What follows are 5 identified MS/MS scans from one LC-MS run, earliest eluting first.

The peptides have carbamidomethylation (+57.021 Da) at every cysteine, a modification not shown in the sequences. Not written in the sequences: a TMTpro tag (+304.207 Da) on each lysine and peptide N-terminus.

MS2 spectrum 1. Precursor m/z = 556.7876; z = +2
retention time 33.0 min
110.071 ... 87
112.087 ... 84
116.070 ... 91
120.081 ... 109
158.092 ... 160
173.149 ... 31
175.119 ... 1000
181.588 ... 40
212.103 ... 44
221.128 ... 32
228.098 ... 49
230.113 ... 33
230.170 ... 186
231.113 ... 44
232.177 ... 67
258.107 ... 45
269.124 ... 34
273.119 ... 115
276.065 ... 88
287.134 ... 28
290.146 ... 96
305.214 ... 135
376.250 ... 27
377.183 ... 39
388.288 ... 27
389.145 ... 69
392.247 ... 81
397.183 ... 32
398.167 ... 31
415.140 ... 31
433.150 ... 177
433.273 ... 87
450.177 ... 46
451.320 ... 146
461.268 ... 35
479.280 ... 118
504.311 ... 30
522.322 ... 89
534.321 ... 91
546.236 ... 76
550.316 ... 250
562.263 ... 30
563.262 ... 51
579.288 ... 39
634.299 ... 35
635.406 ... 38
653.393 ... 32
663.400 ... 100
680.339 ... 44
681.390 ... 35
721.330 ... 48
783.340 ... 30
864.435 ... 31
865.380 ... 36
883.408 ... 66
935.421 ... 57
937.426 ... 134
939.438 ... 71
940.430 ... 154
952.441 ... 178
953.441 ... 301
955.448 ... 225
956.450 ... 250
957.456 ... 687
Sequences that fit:
1) SSALCDR (99%)
Formula: C38[13C]7H78N12[15N]2O16S | Mass error: -0.9 ppm
Fragment matches:
110.071 ... 87 [?]
112.087 ... 84 [imm R-NH3]
116.070 ... 91 [?]
120.081 ... 109 [?]
158.092 ... 160 [y1-NH3]
173.149 ... 31 [?]
175.119 ... 1000 [y1]
181.588 ... 40 [?]
212.103 ... 44 [?]
221.128 ... 32 [?]
228.098 ... 49 [?]
230.113 ... 33 [?]
230.170 ... 186 [?]
231.113 ... 44 [?]
232.177 ... 67 [?]
258.107 ... 45 [?]
269.124 ... 34 [?]
273.119 ... 115 [y2-NH3]
276.065 ... 88 [?]
287.134 ... 28 [?]
290.146 ... 96 [y2]
305.214 ... 135 [tag ion]
376.250 ... 27 [?]
377.183 ... 39 [?]
388.288 ... 27 [?]
389.145 ... 69 [?]
392.247 ... 81 [b1]
397.183 ... 32 [?]
398.167 ... 31 [?]
415.140 ... 31 [?]
433.150 ... 177 [y3-NH3]
433.273 ... 87 [?]
450.177 ... 46 [y3]
451.320 ... 146 [?]
461.268 ... 35 [b2-H2O]
479.280 ... 118 [b2]
504.311 ... 30 [?]
522.322 ... 89 [a3]
534.321 ... 91 [?]
546.236 ... 76 [y4-NH3]
550.316 ... 250 [b3]
562.263 ... 30 [?]
563.262 ... 51 [y4]
579.288 ... 39 [?]
634.299 ... 35 [y5]
635.406 ... 38 [a4]
653.393 ... 32 [?]
663.400 ... 100 [b4]
680.339 ... 44 [?]
681.390 ... 35 [?]
721.330 ... 48 [y6]
783.340 ... 30 [?]
864.435 ... 31 [?]
865.380 ... 36 [?]
883.408 ... 66 [?]
935.421 ... 57 [?]
937.426 ... 134 [?]
939.438 ... 71 [?]
940.430 ... 154 [?]
952.441 ... 178 [?]
953.441 ... 301 [?]
955.448 ... 225 [?]
956.450 ... 250 [?]
957.456 ... 687 [?]

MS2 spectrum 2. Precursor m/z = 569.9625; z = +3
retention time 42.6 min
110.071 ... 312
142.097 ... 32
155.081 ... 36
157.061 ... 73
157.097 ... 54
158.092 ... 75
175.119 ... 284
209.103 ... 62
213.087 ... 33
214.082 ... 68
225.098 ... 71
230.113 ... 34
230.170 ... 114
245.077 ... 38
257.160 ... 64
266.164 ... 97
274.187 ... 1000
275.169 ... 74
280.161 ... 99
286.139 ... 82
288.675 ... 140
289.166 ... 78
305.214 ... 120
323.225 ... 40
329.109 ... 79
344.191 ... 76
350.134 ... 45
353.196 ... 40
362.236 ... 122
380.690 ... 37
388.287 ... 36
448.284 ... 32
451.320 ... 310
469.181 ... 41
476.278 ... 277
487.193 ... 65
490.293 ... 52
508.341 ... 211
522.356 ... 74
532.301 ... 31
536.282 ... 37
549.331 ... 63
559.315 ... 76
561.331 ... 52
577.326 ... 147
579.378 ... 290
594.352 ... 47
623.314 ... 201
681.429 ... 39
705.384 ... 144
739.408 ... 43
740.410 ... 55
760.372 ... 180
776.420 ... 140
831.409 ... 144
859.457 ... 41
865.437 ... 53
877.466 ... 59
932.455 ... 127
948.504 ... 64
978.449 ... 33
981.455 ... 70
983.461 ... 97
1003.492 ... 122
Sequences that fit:
1) GNTQATAHSFDVR (99%)
Formula: C66[13C]7H115N21[15N]2O24 | Mass error: -0.2 ppm
Fragment matches:
110.071 ... 312 [imm H]
142.097 ... 32 [?]
155.081 ... 36 [?]
157.061 ... 73 [?]
157.097 ... 54 [?]
158.092 ... 75 [y1-NH3]
175.119 ... 284 [y1]
209.103 ... 62 [AH internal]
213.087 ... 33 [?]
214.082 ... 68 [?]
225.098 ... 71 [HS internal]
230.113 ... 34 [TQ internal]
230.170 ... 114 [?]
245.077 ... 38 [?]
257.160 ... 64 [y2-NH3]
266.164 ... 97 [?]
274.187 ... 1000 [y2]
275.169 ... 74 [?]
280.161 ... 99 [?]
286.139 ... 82 [?]
288.675 ... 140 [?]
289.166 ... 78 [?]
305.214 ... 120 [tag ion]
323.225 ... 40 [?]
329.109 ... 79 [?]
344.191 ... 76 [?]
350.134 ... 45 [SFD internal]
353.196 ... 40 [?]
362.236 ... 122 [b1]
380.690 ... 37 [y6 2+]
388.287 ... 36 [?]
448.284 ... 32 [a2]
451.320 ... 310 [?]
469.181 ... 41 [?]
476.278 ... 277 [b2]
487.193 ... 65 [HSFD internal]
490.293 ... 52 [?]
508.341 ... 211 [?]
522.356 ... 74 [?]
532.301 ... 31 [?]
536.282 ... 37 [y4]
549.331 ... 63 [a3]
559.315 ... 76 [b3-H2O]
561.331 ... 52 [?]
577.326 ... 147 [b3]
579.378 ... 290 [?]
594.352 ... 47 [?]
623.314 ... 201 [y5]
681.429 ... 39 [?]
705.384 ... 144 [b4]
739.408 ... 43 [?]
740.410 ... 55 [?]
760.372 ... 180 [y6]
776.420 ... 140 [b5]
831.409 ... 144 [y7]
859.457 ... 41 [b6-H2O]
865.437 ... 53 [?]
877.466 ... 59 [b6]
932.455 ... 127 [y8]
948.504 ... 64 [b7]
978.449 ... 33 [?]
981.455 ... 70 [?]
983.461 ... 97 [?]
1003.492 ... 122 [y9]

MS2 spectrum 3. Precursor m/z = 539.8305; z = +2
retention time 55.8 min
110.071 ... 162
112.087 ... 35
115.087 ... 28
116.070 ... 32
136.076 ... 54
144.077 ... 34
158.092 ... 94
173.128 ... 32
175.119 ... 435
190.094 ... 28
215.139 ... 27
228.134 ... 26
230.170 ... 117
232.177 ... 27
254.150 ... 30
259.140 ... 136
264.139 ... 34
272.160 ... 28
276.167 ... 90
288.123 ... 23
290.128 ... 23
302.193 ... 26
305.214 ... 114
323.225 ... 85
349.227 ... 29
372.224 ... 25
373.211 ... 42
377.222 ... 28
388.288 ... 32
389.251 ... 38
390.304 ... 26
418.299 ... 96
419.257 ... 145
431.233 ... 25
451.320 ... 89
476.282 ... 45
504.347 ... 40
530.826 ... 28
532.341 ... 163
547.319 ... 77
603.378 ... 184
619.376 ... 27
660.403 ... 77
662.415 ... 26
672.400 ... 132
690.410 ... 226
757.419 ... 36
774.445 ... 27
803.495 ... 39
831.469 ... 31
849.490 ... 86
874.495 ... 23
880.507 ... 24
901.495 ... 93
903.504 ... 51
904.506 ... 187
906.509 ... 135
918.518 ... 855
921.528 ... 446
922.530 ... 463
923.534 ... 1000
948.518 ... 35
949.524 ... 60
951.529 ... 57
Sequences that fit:
1) NLASITR (99%)
Formula: C40[13C]7H84N12[15N]2O14 | Mass error: -0.2 ppm
Fragment matches:
110.071 ... 162 [?]
112.087 ... 35 [imm R-NH3]
115.087 ... 28 [?]
116.070 ... 32 [?]
136.076 ... 54 [?]
144.077 ... 34 [?]
158.092 ... 94 [y1-NH3]
173.128 ... 32 [?]
175.119 ... 435 [y1]
190.094 ... 28 [?]
215.139 ... 27 [?]
228.134 ... 26 [?]
230.170 ... 117 [?]
232.177 ... 27 [?]
254.150 ... 30 [LAS-H2O internal]
259.140 ... 136 [y2-NH3]
264.139 ... 34 [?]
272.160 ... 28 [LAS internal]
276.167 ... 90 [y2]
288.123 ... 23 [?]
290.128 ... 23 [?]
302.193 ... 26 [?]
305.214 ... 114 [tag ion]
323.225 ... 85 [?]
349.227 ... 29 [?]
372.224 ... 25 [y3-NH3]
373.211 ... 42 [ASIT internal]
377.222 ... 28 [?]
388.288 ... 32 [?]
389.251 ... 38 [y3]
390.304 ... 26 [?]
418.299 ... 96 [?]
419.257 ... 145 [b1]
431.233 ... 25 [?]
451.320 ... 89 [?]
476.282 ... 45 [y4]
504.347 ... 40 [a2]
530.826 ... 28 [p-H2O 2+]
532.341 ... 163 [b2]
547.319 ... 77 [y5]
603.378 ... 184 [b3]
619.376 ... 27 [?]
660.403 ... 77 [y6]
662.415 ... 26 [a4]
672.400 ... 132 [b4-H2O]
690.410 ... 226 [b4]
757.419 ... 36 [?]
774.445 ... 27 [?]
803.495 ... 39 [b5]
831.469 ... 31 [?]
849.490 ... 86 [?]
874.495 ... 23 [?]
880.507 ... 24 [?]
901.495 ... 93 [?]
903.504 ... 51 [?]
904.506 ... 187 [?]
906.509 ... 135 [?]
918.518 ... 855 [?]
921.528 ... 446 [?]
922.530 ... 463 [?]
923.534 ... 1000 [?]
948.518 ... 35 [?]
949.524 ... 60 [?]
951.529 ... 57 [?]

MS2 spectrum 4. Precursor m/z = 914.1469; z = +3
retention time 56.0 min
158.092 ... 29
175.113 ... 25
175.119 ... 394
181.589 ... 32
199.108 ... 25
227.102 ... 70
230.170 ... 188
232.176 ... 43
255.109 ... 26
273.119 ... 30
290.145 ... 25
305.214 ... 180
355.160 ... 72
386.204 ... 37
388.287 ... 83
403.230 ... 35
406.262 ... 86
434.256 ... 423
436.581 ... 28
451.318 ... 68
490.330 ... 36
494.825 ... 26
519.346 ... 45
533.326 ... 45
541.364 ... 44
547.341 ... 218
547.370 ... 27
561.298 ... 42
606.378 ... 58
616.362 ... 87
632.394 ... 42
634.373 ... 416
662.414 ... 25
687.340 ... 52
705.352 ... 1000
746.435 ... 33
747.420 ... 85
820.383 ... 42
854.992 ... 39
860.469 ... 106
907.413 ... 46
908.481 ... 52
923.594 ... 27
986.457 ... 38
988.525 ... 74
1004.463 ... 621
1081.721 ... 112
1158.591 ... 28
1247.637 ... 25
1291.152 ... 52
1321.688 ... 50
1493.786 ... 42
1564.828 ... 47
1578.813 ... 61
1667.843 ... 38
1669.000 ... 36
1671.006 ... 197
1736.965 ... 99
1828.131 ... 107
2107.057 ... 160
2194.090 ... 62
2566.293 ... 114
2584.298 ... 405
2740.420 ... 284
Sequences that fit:
1) ELSPEQSTAGKPSDGSSALDR (99%)
Formula: C102[13C]14H192N28[15N]4O43 | Mass error: +0.6 ppm
Fragment matches:
158.092 ... 29 [y1-NH3]
175.113 ... 25 [?]
175.119 ... 394 [y1]
181.589 ... 32 [?]
199.108 ... 25 [PE-CO internal]
227.102 ... 70 [PE internal]
230.170 ... 188 [?]
232.176 ... 43 [?]
255.109 ... 26 [?]
273.119 ... 30 [y2-NH3]
290.145 ... 25 [y2]
305.214 ... 180 [tag ion]
355.160 ... 72 [PEQ internal]
386.204 ... 37 [y3-NH3]
388.287 ... 83 [?]
403.230 ... 35 [y3]
406.262 ... 86 [a1]
434.256 ... 423 [b1]
436.581 ... 28 [?]
451.318 ... 68 [?]
490.330 ... 36 [GK internal]
494.825 ... 26 [?]
519.346 ... 45 [a2]
533.326 ... 45 [?]
541.364 ... 44 [?]
547.341 ... 218 [b2]
547.370 ... 27 [?]
561.298 ... 42 [y5]
606.378 ... 58 [a3]
616.362 ... 87 [b3-H2O]
632.394 ... 42 [?]
634.373 ... 416 [b3]
662.414 ... 25 [TAGK internal]
687.340 ... 52 [y7-H2O]
705.352 ... 1000 [y7]
746.435 ... 33 [?]
747.420 ... 85 [?]
820.383 ... 42 [y8]
854.992 ... 39 [?]
860.469 ... 106 [b5]
907.413 ... 46 [y9]
908.481 ... 52 [?]
923.594 ... 27 [?]
986.457 ... 38 [y10-H2O]
988.525 ... 74 [b6]
1004.463 ... 621 [y10]
1081.721 ... 112 [?]
1158.591 ... 28 [b8-H2O]
1247.637 ... 25 [b9]
1291.152 ... 52 [?]
1321.688 ... 50 [?]
1493.786 ... 42 [y12]
1564.828 ... 47 [y13]
1578.813 ... 61 [?]
1667.843 ... 38 [?]
1669.000 ... 36 [?]
1671.006 ... 197 [?]
1736.965 ... 99 [b11]
1828.131 ... 107 [?]
2107.057 ... 160 [y18]
2194.090 ... 62 [y19]
2566.293 ... 114 [b20]
2584.298 ... 405 [?]
2740.420 ... 284 [p]

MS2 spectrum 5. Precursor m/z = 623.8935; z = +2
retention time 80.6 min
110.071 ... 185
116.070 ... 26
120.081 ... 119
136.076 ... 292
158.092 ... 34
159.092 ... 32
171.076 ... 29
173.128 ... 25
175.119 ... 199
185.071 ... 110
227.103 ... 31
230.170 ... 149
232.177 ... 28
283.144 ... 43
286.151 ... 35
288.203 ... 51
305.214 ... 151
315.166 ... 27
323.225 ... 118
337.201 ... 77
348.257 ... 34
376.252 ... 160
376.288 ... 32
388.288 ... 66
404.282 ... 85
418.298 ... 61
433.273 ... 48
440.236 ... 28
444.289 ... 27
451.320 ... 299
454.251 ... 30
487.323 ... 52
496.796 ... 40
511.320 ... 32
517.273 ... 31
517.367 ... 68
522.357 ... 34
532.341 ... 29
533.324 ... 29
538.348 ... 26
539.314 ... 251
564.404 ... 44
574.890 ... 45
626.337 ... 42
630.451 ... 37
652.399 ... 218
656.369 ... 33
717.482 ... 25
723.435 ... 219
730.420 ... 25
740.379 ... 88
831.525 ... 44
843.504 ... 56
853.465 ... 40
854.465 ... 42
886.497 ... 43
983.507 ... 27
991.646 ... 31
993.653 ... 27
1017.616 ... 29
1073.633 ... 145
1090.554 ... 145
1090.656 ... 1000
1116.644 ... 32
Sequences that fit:
1) VLLSNLQR (90%)
Formula: C49[13C]7H100N14[15N]2O15 | Mass error: -0.4 ppm
Fragment matches:
110.071 ... 185 [?]
116.070 ... 26 [?]
120.081 ... 119 [?]
136.076 ... 292 [?]
158.092 ... 34 [y1-NH3]
159.092 ... 32 [?]
171.076 ... 29 [?]
173.128 ... 25 [?]
175.119 ... 199 [y1]
185.071 ... 110 [?]
227.103 ... 31 [?]
230.170 ... 149 [?]
232.177 ... 28 [?]
283.144 ... 43 [?]
286.151 ... 35 [y2-NH3]
288.203 ... 51 [?]
305.214 ... 151 [tag ion]
315.166 ... 27 [?]
323.225 ... 118 [?]
337.201 ... 77 [?]
348.257 ... 34 [?]
376.252 ... 160 [?]
376.288 ... 32 [a1]
388.288 ... 66 [?]
404.282 ... 85 [b1]
418.298 ... 61 [?]
433.273 ... 48 [?]
440.236 ... 28 [?]
444.289 ... 27 [?]
451.320 ... 299 [?]
454.251 ... 30 [?]
487.323 ... 52 [?]
496.796 ... 40 [?]
511.320 ... 32 [?]
517.273 ... 31 [?]
517.367 ... 68 [b2]
522.357 ... 34 [?]
532.341 ... 29 [?]
533.324 ... 29 [?]
538.348 ... 26 [?]
539.314 ... 251 [?]
564.404 ... 44 [?]
574.890 ... 45 [?]
626.337 ... 42 [?]
630.451 ... 37 [b3]
652.399 ... 218 [?]
656.369 ... 33 [?]
717.482 ... 25 [b4]
723.435 ... 219 [?]
730.420 ... 25 [y6]
740.379 ... 88 [?]
831.525 ... 44 [b5]
843.504 ... 56 [y7]
853.465 ... 40 [?]
854.465 ... 42 [?]
886.497 ... 43 [?]
983.507 ... 27 [?]
991.646 ... 31 [?]
993.653 ... 27 [?]
1017.616 ... 29 [?]
1073.633 ... 145 [?]
1090.554 ... 145 [?]
1090.656 ... 1000 [?]
1116.644 ... 32 [?]

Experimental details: Species of origin: Mus musculus. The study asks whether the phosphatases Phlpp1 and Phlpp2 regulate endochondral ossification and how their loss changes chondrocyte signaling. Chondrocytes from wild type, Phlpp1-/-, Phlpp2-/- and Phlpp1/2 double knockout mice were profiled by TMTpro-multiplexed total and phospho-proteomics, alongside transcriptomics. The sample: material: chondrocytes; extract: total protein (unenriched); fraction: 07. The protein sample was treated with trypsin for digestion. Mass spectrometer: Orbitrap Fusion Lumos.